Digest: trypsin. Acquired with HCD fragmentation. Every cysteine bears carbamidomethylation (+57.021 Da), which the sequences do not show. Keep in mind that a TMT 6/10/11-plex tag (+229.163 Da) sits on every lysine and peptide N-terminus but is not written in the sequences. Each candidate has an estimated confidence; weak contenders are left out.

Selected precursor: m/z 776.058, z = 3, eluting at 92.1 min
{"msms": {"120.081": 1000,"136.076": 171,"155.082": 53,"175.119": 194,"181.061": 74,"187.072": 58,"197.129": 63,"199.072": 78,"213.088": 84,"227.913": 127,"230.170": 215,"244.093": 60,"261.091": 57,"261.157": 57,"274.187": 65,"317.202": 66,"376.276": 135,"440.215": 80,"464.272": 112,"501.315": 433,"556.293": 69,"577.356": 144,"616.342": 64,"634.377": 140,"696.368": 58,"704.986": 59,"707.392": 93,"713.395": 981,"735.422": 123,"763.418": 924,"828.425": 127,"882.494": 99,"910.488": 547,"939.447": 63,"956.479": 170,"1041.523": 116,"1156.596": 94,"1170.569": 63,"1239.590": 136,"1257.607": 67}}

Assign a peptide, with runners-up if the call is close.
SFIGEFMESLQDPDLNVR (0.99)

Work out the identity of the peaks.
120.08 -> imm F; 713.40 -> y6+; 763.42 -> b5+; 910.49 -> b6+; 501.32 -> y4+; 230.17 -> whole tag; 175.12 -> y1+; 956.48 -> y8+; 577.36 -> b3+; 634.38 -> b4+; 1239.59 -> b9-H2O+; 828.43 -> y7+; 735.42 -> a5+; 1041.52 -> b7+; 464.27 -> b2+; 882.49 -> a6+; 1156.60 -> y10+; 213.09 -> int(DP); 440.22 -> int(PDLN); 1257.61 -> b9+; 317.20 -> b1+; 274.19 -> y2+; 616.34 -> y5+; 1170.57 -> b8+; 939.45 -> y8-NH3+; 244.09 -> int(QD); 187.07 -> int(GE); 696.37 -> y6-NH3+; 261.09 -> int(ME)

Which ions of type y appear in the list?
y1, y2, y4, y5, y6, y7, y8 and y10.

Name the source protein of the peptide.
Cullin-associated NEDD8-dissociated protein 2 (CAND2, O75155), residues 1011 to 1028.

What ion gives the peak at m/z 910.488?
The signal at m/z 910.488 is annotated b6+: the first 6 residues (SFIGEF), charge 1+.

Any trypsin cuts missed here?
Zero missed sites.